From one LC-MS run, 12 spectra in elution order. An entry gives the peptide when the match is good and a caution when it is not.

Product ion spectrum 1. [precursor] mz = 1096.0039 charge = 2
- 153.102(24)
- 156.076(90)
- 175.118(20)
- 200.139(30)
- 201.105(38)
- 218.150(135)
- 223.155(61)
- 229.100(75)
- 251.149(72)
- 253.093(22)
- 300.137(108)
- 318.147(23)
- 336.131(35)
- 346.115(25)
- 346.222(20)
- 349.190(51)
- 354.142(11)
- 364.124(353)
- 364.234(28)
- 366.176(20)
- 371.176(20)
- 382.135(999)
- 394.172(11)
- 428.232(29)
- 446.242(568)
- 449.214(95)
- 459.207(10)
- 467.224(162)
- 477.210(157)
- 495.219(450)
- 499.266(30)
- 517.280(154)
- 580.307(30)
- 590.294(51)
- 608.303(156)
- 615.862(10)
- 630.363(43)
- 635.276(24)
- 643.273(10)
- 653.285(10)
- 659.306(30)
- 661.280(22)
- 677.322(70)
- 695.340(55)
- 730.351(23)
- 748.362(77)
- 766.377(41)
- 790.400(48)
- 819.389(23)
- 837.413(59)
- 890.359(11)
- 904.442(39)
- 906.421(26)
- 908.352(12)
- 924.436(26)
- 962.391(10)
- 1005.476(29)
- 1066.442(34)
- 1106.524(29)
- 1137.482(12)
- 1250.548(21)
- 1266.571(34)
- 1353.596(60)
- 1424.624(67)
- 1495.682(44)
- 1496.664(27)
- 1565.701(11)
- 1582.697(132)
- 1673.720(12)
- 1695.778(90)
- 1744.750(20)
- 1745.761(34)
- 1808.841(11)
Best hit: EDHIISAASC[Carbamidomethyl]TTNC[Carbamidomethyl]LAPMAK picked at isotope +1, probability 99%
Bonds covered: 16 of 19; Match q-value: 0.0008
Ion assignments:
m/z 200.139: y2-18
m/z 201.105: internal PM-28
m/z 218.150: y2
m/z 223.155: internal HI-28
m/z 229.100: internal PM
m/z 251.149: internal HI
m/z 253.093: internal DH
m/z 300.137: internal APM
m/z 349.190: y3
m/z 354.142: a3
m/z 364.124: b3-18
m/z 364.234: internal HII
m/z 366.176: internal DHI
m/z 371.176: internal APMA
m/z 382.135: b3
m/z 428.232: y4-18
m/z 446.242: y4
m/z 467.224: a4
m/z 477.210: b4-18
m/z 495.219: b4
m/z 517.280: y5
m/z 580.307: a5
m/z 590.294: b5-18
m/z 608.303: b5
m/z 630.363: y6
m/z 677.322: b6-18
m/z 695.340: b6
m/z 748.362: b7-18
m/z 766.377: b7
m/z 790.400: y7
m/z 819.389: b8-18
m/z 837.413: b8
m/z 904.442: y8
m/z 906.421: b9-18
m/z 924.436: b9
m/z 1005.476: y9
m/z 1066.442: b10-18
m/z 1106.524: y10
m/z 1266.571: y11
m/z 1353.596: y12
m/z 1424.624: y13
m/z 1495.682: y14
m/z 1565.701: y15-17
m/z 1582.697: y15
m/z 1673.720: b15
m/z 1695.778: y16
m/z 1744.750: b16
m/z 1745.761: b16 iso1
m/z 1808.841: y17

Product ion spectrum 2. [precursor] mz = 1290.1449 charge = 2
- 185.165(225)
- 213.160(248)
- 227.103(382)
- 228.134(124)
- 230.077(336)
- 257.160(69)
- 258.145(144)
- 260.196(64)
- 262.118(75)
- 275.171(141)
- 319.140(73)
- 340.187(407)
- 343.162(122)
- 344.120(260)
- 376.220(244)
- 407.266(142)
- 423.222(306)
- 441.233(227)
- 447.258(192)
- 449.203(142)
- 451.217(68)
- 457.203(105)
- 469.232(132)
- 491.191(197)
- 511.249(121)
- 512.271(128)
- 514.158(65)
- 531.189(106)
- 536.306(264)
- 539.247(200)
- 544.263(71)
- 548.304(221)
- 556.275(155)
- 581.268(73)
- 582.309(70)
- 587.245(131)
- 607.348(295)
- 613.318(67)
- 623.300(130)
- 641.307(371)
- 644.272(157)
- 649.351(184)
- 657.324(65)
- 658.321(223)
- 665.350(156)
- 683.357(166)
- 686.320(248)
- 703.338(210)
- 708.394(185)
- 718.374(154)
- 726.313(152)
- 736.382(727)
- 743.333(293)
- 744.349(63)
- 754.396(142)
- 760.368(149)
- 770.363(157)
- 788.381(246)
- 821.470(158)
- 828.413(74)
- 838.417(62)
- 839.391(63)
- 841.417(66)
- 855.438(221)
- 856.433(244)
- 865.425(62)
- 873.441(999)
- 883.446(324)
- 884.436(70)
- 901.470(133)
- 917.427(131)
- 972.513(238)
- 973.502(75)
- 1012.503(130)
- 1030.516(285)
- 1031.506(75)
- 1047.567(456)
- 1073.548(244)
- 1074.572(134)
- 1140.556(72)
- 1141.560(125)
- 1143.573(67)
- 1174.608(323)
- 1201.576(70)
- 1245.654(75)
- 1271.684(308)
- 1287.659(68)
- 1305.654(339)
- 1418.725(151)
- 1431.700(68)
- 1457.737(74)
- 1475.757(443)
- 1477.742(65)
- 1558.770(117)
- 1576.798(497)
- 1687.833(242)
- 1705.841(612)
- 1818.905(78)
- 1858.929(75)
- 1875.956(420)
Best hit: VLNDNFGIETGLMTTVHSTTATQK picked at isotope +1, probability 99%
Bonds covered: 19 of 23; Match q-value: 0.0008
Ion assignments:
m/z 185.165: a2
m/z 213.160: b2
m/z 228.134: internal LN
m/z 230.077: internal ND
m/z 257.160: y2-18
m/z 258.145: y2-17
m/z 262.118: internal NF
m/z 275.171: y2
m/z 319.140: internal NFG
m/z 343.162: internal LND
m/z 344.120: internal NDN
m/z 376.220: y3
m/z 447.258: y4
m/z 457.203: internal LNDN
m/z 491.191: internal NDNF
m/z 539.247: b5-17
m/z 548.304: y5
m/z 556.275: b5
m/z 649.351: y6
m/z 686.320: b6-17
m/z 703.338: b6
m/z 718.374: y7-18
m/z 736.382: y7
m/z 743.333: b7-17
m/z 760.368: b7
m/z 855.438: b8-18
m/z 856.433: b8-17
m/z 873.441: b8
m/z 901.470: y17-17^2+
m/z 972.513: y9
m/z 1073.548: y10
m/z 1143.573: b22-18^2+
m/z 1174.608: y11
m/z 1287.659: y12-18
m/z 1305.654: y12
m/z 1418.725: y13
m/z 1457.737: y14-18
m/z 1475.757: y14
m/z 1558.770: y15-18
m/z 1576.798: y15
m/z 1687.833: b16-18
m/z 1705.841: b16
m/z 1818.905: y17
m/z 1858.929: y18-17
m/z 1875.956: y18

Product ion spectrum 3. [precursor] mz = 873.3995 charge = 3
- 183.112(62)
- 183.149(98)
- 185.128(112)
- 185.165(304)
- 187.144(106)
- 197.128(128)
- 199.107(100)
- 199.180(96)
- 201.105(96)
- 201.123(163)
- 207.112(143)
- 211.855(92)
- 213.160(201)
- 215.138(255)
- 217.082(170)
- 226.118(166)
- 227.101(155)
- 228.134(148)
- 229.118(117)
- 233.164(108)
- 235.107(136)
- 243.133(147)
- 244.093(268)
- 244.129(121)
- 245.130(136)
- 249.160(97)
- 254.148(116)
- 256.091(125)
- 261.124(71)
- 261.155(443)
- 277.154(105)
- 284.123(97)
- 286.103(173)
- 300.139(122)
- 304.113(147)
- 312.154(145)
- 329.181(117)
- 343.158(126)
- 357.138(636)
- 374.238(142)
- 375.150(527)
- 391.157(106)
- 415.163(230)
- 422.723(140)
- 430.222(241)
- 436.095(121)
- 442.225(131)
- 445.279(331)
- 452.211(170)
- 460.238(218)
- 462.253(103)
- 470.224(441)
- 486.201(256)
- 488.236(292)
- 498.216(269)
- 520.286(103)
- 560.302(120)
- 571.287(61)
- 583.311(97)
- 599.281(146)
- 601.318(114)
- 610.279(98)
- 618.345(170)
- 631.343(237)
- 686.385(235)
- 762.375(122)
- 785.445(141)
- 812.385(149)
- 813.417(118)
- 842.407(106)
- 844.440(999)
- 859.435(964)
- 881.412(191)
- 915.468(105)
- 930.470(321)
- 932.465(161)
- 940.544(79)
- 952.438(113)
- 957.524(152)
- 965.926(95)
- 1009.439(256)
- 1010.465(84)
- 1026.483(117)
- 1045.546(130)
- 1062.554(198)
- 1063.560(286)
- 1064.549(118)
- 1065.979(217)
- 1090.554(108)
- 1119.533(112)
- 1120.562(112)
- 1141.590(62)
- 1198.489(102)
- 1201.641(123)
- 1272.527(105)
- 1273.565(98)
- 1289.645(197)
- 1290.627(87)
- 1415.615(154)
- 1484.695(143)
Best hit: unknown

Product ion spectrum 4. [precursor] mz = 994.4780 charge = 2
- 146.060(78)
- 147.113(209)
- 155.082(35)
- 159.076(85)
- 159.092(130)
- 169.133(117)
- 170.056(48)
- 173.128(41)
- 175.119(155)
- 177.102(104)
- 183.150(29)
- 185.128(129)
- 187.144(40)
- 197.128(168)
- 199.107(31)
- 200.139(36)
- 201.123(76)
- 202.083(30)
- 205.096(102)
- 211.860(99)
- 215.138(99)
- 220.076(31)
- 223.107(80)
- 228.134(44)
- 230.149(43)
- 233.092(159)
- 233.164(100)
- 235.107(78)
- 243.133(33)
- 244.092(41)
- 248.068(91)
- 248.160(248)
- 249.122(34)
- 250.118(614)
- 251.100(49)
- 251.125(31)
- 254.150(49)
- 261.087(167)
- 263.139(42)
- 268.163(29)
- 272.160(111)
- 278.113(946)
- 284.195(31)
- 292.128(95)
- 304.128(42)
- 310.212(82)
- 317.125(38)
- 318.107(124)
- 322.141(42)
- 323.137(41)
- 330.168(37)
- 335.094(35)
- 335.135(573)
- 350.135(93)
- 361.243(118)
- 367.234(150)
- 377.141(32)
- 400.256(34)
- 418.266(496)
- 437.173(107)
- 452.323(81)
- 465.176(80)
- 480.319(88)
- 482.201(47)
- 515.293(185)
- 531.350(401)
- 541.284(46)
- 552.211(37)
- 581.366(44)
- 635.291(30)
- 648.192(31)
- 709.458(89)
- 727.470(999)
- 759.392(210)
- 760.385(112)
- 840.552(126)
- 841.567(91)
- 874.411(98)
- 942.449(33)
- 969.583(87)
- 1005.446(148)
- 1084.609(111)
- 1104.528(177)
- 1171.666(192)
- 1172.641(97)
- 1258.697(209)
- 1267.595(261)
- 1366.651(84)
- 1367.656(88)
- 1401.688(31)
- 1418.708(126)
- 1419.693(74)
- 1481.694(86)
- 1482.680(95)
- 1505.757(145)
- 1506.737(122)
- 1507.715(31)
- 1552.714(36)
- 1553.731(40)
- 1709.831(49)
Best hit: LASYADVYVMDAFGTAHR picked at isotope +1, probability 90%
Bonds covered: 12 of 17; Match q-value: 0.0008
Ion assignments:
m/z 175.119: y1
m/z 185.128: b2
m/z 254.150: b3-18
m/z 272.160: b3
m/z 541.284: y5
m/z 759.392: y7
m/z 874.411: y8
m/z 1005.446: y9
m/z 1104.528: y10
m/z 1267.595: y11
m/z 1366.651: y12
m/z 1367.656: y12 iso1
m/z 1481.694: y13
m/z 1552.714: y14

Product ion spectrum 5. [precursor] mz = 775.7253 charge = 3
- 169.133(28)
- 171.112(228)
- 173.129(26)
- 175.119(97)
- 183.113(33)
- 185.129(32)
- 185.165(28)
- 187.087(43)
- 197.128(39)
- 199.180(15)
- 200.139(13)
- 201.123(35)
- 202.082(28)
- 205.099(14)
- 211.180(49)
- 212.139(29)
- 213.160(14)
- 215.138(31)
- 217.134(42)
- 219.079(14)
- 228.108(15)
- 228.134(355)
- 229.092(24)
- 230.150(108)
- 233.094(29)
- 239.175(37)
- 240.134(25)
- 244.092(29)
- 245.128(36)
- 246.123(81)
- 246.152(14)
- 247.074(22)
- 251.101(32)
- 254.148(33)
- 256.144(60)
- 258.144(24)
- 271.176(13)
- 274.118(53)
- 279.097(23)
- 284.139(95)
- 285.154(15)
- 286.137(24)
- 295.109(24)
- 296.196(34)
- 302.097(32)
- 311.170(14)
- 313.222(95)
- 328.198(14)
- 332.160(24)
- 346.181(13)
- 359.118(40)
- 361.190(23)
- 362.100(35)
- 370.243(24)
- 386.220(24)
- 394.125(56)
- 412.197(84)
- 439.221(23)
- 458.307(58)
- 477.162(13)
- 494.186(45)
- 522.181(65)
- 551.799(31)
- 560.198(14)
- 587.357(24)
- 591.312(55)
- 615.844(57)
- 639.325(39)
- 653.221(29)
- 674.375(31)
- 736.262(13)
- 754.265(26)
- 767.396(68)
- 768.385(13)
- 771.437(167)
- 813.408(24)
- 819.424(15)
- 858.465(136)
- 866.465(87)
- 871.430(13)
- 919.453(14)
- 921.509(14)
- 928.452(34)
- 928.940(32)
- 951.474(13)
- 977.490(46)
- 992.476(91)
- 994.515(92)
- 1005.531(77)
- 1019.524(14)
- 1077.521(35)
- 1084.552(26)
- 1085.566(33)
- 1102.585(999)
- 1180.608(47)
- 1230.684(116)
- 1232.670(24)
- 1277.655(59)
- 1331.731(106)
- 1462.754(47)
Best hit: GLGLGADDYMTKPFSPSELVAR picked at isotope +1, probability 99%
Bonds covered: 17 of 21; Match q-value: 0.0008
Ion assignments:
m/z 171.112: b2
m/z 175.119: y1
m/z 185.165: internal LV-28
m/z 200.139: a3
m/z 205.099: internal MT-28
m/z 212.139: internal TK-18
m/z 213.160: internal LV
m/z 217.134: internal PF-28
m/z 228.134: b3
m/z 230.150: internal TK
m/z 233.094: internal MT
m/z 244.092: internal GAD
m/z 245.128: internal PF
m/z 246.152: y2
m/z 251.101: internal DY-28
m/z 279.097: internal DY
m/z 295.109: internal YM
m/z 302.097: internal ADD
m/z 328.198: y3-17
m/z 332.160: internal PFS
m/z 359.118: internal GADD
m/z 361.190: internal MTK
m/z 386.220: y7^2+
m/z 394.125: internal DDY
m/z 458.307: y4
m/z 551.799: y10^2+
m/z 587.357: y5
m/z 615.844: y11^2+
m/z 674.375: y6
m/z 771.437: y7
m/z 813.408: y14^2+
m/z 858.465: y8
m/z 919.453: y16-18^2+
m/z 928.452: y16^2+
m/z 992.476: y18^2+
m/z 1005.531: y9
m/z 1077.521: y20^2+
m/z 1085.566: y10-17
m/z 1102.585: y10
m/z 1230.684: y11
m/z 1331.731: y12
m/z 1462.754: y13

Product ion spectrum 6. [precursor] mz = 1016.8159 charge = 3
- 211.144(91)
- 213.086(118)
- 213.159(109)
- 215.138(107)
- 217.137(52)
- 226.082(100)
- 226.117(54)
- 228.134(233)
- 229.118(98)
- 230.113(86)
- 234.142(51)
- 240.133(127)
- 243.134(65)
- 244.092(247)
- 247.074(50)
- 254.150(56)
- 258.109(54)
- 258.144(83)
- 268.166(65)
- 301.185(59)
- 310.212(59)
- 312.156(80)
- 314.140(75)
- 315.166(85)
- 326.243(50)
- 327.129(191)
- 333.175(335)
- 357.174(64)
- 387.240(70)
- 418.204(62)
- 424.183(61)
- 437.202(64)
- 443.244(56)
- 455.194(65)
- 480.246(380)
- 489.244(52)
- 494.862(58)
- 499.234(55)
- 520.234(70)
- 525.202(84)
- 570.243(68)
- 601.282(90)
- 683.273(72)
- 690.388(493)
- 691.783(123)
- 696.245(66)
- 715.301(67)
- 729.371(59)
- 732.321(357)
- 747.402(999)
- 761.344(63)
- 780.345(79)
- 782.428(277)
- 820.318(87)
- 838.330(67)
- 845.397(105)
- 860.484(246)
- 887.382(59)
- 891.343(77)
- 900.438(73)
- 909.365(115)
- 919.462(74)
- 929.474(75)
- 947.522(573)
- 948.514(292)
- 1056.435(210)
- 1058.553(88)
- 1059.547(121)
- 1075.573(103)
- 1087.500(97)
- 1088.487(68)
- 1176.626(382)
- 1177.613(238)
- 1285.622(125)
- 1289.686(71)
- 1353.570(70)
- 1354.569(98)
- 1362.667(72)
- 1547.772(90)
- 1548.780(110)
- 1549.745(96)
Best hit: ENGHSPSEAFNETVEELTQSLGPLFGEK picked at isotope +2, probability 98%
Bonds covered: 15 of 27; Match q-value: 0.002
Ion assignments:
m/z 211.144: internal PL
m/z 215.138: internal LT
m/z 226.082: b2-18
m/z 229.118: internal VE
m/z 230.113: internal TQ
m/z 243.134: internal EL
m/z 244.092: b2
m/z 258.144: y2-18
m/z 268.166: internal LGP
m/z 315.166: y3-18
m/z 333.175: y3
m/z 455.194: b9^2+
m/z 480.246: y4
m/z 525.202: b5
m/z 690.388: y6
m/z 691.783: b13-18^2+
m/z 747.402: y7
m/z 820.318: b8-18
m/z 838.330: b8
m/z 860.484: y8
m/z 891.343: b9-18
m/z 909.365: b9
m/z 947.522: y9
m/z 1056.435: b10
m/z 1058.553: y10-17
m/z 1059.547: y10-17 iso1
m/z 1075.573: y10
m/z 1176.626: y11
m/z 1289.686: y12
m/z 1547.772: y14
m/z 1548.780: y14 iso1

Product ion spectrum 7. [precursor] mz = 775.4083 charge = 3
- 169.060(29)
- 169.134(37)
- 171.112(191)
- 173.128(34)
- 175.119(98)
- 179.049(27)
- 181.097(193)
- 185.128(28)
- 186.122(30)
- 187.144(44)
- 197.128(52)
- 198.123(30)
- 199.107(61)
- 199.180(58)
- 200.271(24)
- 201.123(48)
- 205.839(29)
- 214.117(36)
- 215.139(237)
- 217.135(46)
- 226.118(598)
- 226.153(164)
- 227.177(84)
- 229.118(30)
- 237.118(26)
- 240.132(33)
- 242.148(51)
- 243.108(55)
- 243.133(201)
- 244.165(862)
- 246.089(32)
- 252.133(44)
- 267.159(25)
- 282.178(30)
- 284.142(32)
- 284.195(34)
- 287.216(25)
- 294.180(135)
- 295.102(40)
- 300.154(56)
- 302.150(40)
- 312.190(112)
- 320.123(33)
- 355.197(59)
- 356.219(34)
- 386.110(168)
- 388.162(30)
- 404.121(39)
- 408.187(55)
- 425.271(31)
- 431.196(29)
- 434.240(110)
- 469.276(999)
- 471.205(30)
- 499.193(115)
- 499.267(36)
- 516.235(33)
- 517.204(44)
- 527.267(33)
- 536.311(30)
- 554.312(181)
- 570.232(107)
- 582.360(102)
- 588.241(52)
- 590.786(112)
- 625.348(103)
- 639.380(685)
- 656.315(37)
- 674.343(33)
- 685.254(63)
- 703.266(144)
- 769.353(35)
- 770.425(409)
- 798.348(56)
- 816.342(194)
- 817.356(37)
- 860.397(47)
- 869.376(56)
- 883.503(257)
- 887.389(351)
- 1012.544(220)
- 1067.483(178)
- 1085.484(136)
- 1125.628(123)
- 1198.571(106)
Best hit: EGGC[Carbamidomethyl]LADIAPTLLEIMGLPQPK picked at isotope +1, probability 99%
Bonds covered: 15 of 21; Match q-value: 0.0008
Ion assignments:
m/z 169.060: b2-18
m/z 171.112: internal GL
m/z 181.097: internal PT-18
m/z 185.128: internal LA
m/z 187.144: internal TL-28
m/z 197.128: internal TL-18
m/z 198.123: internal PQ-28
m/z 199.107: internal PT
m/z 201.123: internal DI-28
m/z 215.139: internal TL
m/z 226.118: internal PQ
m/z 226.153: y2-18
m/z 229.118: internal DI
m/z 243.133: internal LE
m/z 244.165: y2
m/z 282.178: internal IAP
m/z 294.180: internal PTL-18
m/z 300.154: internal LAD
m/z 302.150: internal IMG
m/z 312.190: internal PTL
m/z 355.197: y3-17
m/z 356.219: internal LLE
m/z 386.110: b4-18
m/z 388.162: internal GGC[Carbamidomethyl]L
m/z 404.121: b4
m/z 425.271: internal PTLL
m/z 431.196: internal EIMG
m/z 469.276: y4
m/z 499.193: b5-18
m/z 517.204: b5
m/z 554.312: y10-18^2+
m/z 570.232: b6-18
m/z 582.360: y5
m/z 588.241: b6
m/z 639.380: y6
m/z 685.254: b7-18
m/z 703.266: b7
m/z 770.425: y7
m/z 798.348: b8-18
m/z 816.342: b8
m/z 869.376: b9-18
m/z 883.503: y8
m/z 887.389: b9
m/z 1012.544: y9
m/z 1067.483: b11-18
m/z 1085.484: b11
m/z 1125.628: y10
m/z 1198.571: b12

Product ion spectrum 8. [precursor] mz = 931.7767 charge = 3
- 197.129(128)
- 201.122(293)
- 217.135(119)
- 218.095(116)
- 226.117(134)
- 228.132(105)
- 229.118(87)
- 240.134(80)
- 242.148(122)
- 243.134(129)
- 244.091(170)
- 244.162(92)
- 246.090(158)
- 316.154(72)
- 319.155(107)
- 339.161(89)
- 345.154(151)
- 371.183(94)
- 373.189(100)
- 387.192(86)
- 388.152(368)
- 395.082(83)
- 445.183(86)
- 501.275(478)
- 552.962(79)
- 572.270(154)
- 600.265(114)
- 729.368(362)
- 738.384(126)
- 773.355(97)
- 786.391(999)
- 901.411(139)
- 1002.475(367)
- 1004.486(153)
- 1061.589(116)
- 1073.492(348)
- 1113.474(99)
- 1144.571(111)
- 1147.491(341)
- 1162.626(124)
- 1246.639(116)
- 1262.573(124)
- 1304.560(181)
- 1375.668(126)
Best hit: NMVTGAAQM[Oxidation]DGAIIVC[Carbamidomethyl]AATDGPMPQTR picked at isotope +1, probability 45% or NMVTGAAQM[Oxidation]DGAILVC[Carbamidomethyl]AATDGPMPQTR picked at isotope +1, probability 45%
Ion assignments for the first candidate:
m/z 201.122: internal VT
m/z 218.095: a2
m/z 226.117: internal PQ
m/z 242.148: internal GAI
m/z 244.091: internal DGA
m/z 246.090: b2
m/z 345.154: b3
m/z 373.189: internal IVC[Carbamidomethyl]
m/z 387.192: y3-17
m/z 501.275: y4
m/z 729.368: y6
m/z 773.355: b8
m/z 786.391: y7
m/z 901.411: y8
m/z 1002.475: y9
m/z 1073.492: y10
m/z 1304.560: y12

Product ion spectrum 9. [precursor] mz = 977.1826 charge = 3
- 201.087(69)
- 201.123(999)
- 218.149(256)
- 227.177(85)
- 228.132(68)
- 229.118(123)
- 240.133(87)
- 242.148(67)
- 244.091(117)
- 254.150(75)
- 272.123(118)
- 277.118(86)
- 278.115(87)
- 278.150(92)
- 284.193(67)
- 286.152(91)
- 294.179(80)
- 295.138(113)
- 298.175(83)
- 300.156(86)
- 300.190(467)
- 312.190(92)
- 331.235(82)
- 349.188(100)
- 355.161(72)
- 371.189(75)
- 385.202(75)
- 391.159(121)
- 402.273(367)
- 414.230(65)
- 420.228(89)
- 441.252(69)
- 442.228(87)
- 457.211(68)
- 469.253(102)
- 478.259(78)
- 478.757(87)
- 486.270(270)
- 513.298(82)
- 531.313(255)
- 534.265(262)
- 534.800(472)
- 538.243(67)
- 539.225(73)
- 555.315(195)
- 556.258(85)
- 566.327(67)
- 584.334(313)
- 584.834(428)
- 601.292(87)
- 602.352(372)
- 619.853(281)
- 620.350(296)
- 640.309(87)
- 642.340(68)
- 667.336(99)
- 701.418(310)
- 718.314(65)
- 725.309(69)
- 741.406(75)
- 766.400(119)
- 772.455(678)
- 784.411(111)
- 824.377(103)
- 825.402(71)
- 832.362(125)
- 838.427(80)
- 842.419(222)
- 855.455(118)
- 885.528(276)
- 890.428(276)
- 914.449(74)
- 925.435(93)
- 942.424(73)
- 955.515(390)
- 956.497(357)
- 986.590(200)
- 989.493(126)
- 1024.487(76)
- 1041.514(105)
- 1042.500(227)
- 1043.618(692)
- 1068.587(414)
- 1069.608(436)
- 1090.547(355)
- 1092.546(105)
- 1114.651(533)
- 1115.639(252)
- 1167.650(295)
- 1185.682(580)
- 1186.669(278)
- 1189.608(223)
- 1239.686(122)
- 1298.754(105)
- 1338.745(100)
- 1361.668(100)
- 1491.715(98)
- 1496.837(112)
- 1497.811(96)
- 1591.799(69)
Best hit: TVVWN[Deamidated]GPMGVFENPTLAAGTLAVAEALAK picked at isotope +1, probability 85%
Bonds covered: 18 of 28
Ion assignments:
m/z 201.087: internal AE
m/z 201.123: b2
m/z 218.149: y2
m/z 242.148: internal AVA
m/z 244.091: internal EN
m/z 272.123: internal AEA
m/z 277.118: internal FE
m/z 286.152: internal VW
m/z 294.179: internal PTL-18
m/z 300.156: internal VAE
m/z 300.190: b3
m/z 312.190: internal PTL
m/z 331.235: y3
m/z 371.189: internal AVAE
m/z 391.159: internal FEN
m/z 402.273: y4
m/z 486.270: b4
m/z 513.298: y5-18
m/z 531.313: y5
m/z 584.334: y6-18
m/z 584.834: y13-17^2+
m/z 601.292: b5
m/z 602.352: y6
m/z 640.309: b6-18
m/z 701.418: y7
m/z 772.455: y8
m/z 885.528: y9
m/z 925.435: b9-18
m/z 986.590: y10
m/z 1024.487: b10-18
m/z 1042.500: b10
m/z 1043.618: y11
m/z 1114.651: y12
m/z 1167.650: y13-18
m/z 1185.682: y13
m/z 1298.754: y14

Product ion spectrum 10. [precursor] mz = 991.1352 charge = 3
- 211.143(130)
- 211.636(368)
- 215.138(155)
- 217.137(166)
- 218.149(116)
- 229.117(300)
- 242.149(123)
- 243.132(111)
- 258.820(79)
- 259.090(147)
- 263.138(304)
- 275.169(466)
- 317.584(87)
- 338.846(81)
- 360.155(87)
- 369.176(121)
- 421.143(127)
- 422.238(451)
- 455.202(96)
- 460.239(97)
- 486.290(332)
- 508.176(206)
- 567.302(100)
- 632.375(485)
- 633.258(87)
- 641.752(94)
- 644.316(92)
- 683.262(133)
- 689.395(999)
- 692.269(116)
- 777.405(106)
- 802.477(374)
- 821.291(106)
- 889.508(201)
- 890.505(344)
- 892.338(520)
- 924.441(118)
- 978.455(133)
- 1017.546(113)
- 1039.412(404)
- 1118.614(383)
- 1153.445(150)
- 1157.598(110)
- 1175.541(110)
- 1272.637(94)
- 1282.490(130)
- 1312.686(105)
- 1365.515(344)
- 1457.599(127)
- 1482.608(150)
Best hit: EN[Ammonia-loss]GHSPSEAFNETVEELTQSLGPLFGAK, probability 70%
Ion assignments:
m/z 211.143: internal PL
m/z 215.138: internal LT
m/z 218.149: y2
m/z 229.117: internal VE
m/z 243.132: internal EL
m/z 259.090: internal EE
m/z 275.169: y3
m/z 421.143: b4
m/z 422.238: y4
m/z 508.176: b5
m/z 632.375: y6
m/z 641.752: b12^2+
m/z 683.262: b13-18^2+
m/z 689.395: y7
m/z 802.477: y8
m/z 889.508: y9
m/z 892.338: b9
m/z 1039.412: b10
m/z 1118.614: y11
m/z 1153.445: b11
m/z 1282.490: b12
m/z 1365.515: b13-18
m/z 1482.608: b14

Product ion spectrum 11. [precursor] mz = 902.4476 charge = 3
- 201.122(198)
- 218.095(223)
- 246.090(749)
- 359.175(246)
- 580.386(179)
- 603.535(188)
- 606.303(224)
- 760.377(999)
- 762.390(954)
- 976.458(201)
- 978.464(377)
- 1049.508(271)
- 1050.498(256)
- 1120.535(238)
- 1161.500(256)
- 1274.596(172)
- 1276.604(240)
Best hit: NMITGAAQMDGAILVVAATDGVMAQT[Formyl]K, probability 35%
Ion assignments:
m/z 218.095: a2
m/z 246.090: b2
m/z 359.175: b3
m/z 606.303: y5
m/z 762.390: y7
m/z 978.464: y9
m/z 1049.508: y10
m/z 1120.535: y11
m/z 1161.500: b12
m/z 1274.596: b13

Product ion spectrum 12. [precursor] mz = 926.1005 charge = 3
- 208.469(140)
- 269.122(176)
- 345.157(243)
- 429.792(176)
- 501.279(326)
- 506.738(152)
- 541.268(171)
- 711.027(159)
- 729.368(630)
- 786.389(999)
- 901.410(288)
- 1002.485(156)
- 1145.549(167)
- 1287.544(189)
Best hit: NMVTGAAQMDGAILVC[Carbamidomethyl]AATDGPMPQTR, probability 30% or NMVTGAAQMDGAIIVC[Carbamidomethyl]AATDGPMPQTR, probability 30%
Ion assignments for the first candidate:
m/z 345.157: b3
m/z 501.279: y4
m/z 729.368: y6
m/z 786.389: y7
m/z 901.410: y8
m/z 1002.485: y9
m/z 1287.544: y12-17

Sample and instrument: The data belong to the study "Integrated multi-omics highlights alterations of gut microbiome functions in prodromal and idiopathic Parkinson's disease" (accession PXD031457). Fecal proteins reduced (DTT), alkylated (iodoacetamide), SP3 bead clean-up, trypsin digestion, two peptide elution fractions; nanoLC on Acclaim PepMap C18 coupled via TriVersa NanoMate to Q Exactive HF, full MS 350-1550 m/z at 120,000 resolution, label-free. Recorded for this sample: organism: human gut metagenome; material: feces. The protease used was trypsin. Tandem mass spectra were obtained on Q Exactive HF.